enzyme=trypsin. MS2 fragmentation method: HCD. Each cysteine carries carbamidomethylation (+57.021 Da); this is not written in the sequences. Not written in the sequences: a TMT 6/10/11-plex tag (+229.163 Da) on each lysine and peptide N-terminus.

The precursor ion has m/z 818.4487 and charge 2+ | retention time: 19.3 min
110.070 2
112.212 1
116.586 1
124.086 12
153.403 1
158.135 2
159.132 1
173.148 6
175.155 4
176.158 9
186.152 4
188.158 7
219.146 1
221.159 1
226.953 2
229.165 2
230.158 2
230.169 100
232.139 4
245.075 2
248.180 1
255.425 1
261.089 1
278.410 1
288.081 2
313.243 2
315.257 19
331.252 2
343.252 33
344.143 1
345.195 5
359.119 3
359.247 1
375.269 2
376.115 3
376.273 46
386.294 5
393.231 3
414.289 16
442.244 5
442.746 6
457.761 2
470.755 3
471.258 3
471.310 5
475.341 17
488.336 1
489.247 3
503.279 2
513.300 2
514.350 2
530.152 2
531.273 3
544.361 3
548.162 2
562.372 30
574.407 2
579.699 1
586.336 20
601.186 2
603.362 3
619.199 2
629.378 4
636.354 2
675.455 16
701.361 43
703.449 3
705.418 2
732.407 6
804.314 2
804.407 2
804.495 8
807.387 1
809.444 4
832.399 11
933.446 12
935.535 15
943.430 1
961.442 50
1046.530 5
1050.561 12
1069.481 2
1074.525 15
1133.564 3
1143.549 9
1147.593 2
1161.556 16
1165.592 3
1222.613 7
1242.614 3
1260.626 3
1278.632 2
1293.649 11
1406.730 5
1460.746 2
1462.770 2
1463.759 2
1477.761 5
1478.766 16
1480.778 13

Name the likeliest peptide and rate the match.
{"LAGDDMEISVK": 0.99}

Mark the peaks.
{"230.17": "intact tag", "961.44": "b7", "376.27": "y1", "701.36": "b5", "343.25": "b1", "562.37": "y3", "586.34": "b4", "315.26": "a1", "475.34": "y2", "675.46": "y4", "414.29": "b2", "1161.56": "b9", "1074.53": "b8", "935.54": "y6", "1050.56": "y7", "933.45": "a7", "832.40": "b6", "1293.65": "y10", "1143.55": "b9-H2O", "804.50": "y5", "1222.61": "y9", "471.31": "b3", "386.29": "a2", "1046.53": "a8", "809.44": "parent-H2O 2+", "1133.56": "a9", "1260.63": "b10", "544.36": "y3-H2O", "376.12": "DME internal", "1242.61": "b10-H2O", "359.12": "AGDD internal", "1165.59": "y8", "288.08": "GDD internal", "804.41": "a6", "943.43": "b7-H2O", "359.25": "y1-NH3", "261.09": "ME internal"}

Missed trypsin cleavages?
Missed cleavages: none.

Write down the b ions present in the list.
b1, b2, b3, b4, b5, b6, b7, b8, b9 and b10.